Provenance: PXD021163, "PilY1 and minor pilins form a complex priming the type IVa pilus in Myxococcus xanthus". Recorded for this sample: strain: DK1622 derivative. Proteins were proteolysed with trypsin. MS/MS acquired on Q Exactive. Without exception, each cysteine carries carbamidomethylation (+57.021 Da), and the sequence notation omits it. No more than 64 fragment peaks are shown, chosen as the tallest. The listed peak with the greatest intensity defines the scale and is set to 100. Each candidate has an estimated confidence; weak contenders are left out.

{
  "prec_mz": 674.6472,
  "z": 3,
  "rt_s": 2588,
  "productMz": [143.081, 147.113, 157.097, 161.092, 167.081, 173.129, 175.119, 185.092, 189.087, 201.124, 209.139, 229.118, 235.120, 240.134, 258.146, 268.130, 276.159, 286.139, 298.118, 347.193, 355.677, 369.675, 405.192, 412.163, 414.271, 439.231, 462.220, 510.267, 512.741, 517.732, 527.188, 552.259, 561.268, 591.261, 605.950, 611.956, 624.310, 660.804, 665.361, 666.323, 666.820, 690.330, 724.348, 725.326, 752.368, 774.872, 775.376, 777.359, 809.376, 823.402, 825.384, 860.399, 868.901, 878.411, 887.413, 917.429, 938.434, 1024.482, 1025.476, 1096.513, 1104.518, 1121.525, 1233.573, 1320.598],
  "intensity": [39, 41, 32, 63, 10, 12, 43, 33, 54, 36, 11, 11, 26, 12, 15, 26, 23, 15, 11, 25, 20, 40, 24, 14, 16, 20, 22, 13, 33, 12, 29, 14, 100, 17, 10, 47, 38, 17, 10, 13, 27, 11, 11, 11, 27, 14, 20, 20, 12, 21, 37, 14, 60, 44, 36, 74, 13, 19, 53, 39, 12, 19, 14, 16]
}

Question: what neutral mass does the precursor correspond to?
Result 2020.920 Da; calc: (m/z − 1.00728) × 3.

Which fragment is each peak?
y_17^2+ at 917.429, a_2 at 161.092, y_16^2+ at 868.901, b_2 at 189.087, y_9 at 1025.476, y_17^3+ at 611.956, y_8 at 878.411, y_1 at 147.113, y_10 at 1096.513, y_15^2+ at 825.384, internal TV at 201.124, internal PS at 185.092, internal PS-28 at 157.097, b_3-18 at 268.130, y_3 at 347.193, y_2 at 276.159, y_4 at 462.220, y_7 at 777.359, y_14^2+ isotope at 775.376, y_5 at 591.261, y_12^2+ at 660.804, y_12 at 1320.598, a_3 at 258.146, b_3 at 286.139, y_14^2+ at 774.872, y_8-18 at 860.399, y_11 at 1233.573, internal TV-28 at 173.129, internal VE at 229.118, y_6 at 690.330, y_13^2+ at 725.326, internal PS-18 at 167.081

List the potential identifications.
#1 STPSTVESHAFTSVEDAEK, 0.99